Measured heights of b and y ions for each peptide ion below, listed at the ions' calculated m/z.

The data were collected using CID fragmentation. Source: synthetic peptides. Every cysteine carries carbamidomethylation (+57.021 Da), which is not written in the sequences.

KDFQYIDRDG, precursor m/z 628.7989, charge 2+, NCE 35
244.129	9 (b2);
341.663	3 (b5++);
347.167	52 (y3);
369.674	4 (y6++);
391.198	14 (b3);
398.205	3 (b6++);
433.704	1 (y7++);
455.719	5 (b7++);
462.194	35 (y4);
507.238	6 (y8++);
519.256	8 (b4);
533.769	27 (b8++);
564.751	15 (y9++);
575.278	64 (y5);
591.283	90 (b9++);
682.320	12 (b5);
738.342	86 (y6);
795.404	24 (b6);
866.400	28 (y7);
910.430	38 (b7);
1013.469	83 (y8);
1128.496	100 (y9)

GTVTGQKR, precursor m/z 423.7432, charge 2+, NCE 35
159.076	8 (b2);
175.119	12 (y1);
244.651	2 (y4++);
258.145	4 (b3);
295.174	54 (y5++);
303.214	8 (y2);
344.709	94 (y6++);
359.193	17 (b4);
395.233	12 (y7++);
431.272	6 (y3);
488.294	69 (y4);
544.273	2 (b6);
589.342	100 (y5);
672.367	2 (b7);
688.410	21 (y6)

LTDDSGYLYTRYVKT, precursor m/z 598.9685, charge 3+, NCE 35
215.139	4 (b2);
465.756	2 (y7++);
522.298	1 (y8++);
589.246	2 (b6);
632.340	4 (y10++);
675.856	5 (y11++);
733.370	10 (y12++);
790.883	100 (y13++);
838.420	1 (b14++);
841.407	37 (y14++)

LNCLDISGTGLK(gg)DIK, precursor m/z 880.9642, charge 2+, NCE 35
260.197	6 (y2);
375.224	11 (y3);
388.165	17 (b3);
444.761	2 (y7++);
473.272	4 (y8++);
501.249	7 (b4);
573.330	3 (y10++);
616.276	23 (b5);
617.362	24 (y4);
630.843	4 (y11++);
687.385	3 (y12++);
693.856	4 (b12++);
729.360	25 (b6);
730.446	18 (y5);
751.369	9 (b13++);
767.401	50 (y13++);
787.467	36 (y6);
807.911	7 (b14++);
816.392	21 (b7);
824.422	45 (y14++);
873.413	18 (b8);
888.515	9 (y7);
945.536	58 (y8);
974.461	6 (b9);
1031.483	5 (b10);
1032.568	100 (y9);
1144.567	4 (b11);
1145.652	38 (y10);
1260.679	41 (y11);
1373.763	11 (y12);
1386.705	11 (b12);
1501.732	23 (b13);
1533.794	3 (y13);
1614.816	11 (b14)